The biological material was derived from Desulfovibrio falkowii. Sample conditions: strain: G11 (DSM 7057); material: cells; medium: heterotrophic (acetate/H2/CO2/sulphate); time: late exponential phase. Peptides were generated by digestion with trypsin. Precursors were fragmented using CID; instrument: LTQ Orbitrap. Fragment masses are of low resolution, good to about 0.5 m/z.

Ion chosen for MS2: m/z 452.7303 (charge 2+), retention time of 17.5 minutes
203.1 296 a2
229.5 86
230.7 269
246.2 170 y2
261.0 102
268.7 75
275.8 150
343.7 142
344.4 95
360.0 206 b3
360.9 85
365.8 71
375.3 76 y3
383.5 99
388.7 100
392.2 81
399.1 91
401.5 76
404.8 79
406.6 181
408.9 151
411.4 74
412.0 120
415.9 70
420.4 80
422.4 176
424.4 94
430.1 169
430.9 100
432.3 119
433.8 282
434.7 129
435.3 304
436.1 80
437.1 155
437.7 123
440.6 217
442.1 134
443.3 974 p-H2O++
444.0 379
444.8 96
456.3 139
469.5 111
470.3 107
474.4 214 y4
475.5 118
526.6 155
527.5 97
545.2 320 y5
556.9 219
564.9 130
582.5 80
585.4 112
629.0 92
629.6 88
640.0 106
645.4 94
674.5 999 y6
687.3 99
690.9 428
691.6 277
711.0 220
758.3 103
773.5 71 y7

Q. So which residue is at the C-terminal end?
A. Residue: arginine (R).

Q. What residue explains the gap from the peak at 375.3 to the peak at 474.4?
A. Gap: 99.1 | Match: valine (V) | Residue mass: 99.1

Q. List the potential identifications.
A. MVEAVEAR
Posterior probability: 99%

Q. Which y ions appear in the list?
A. y2, y3, y4, y5, y6 and y7.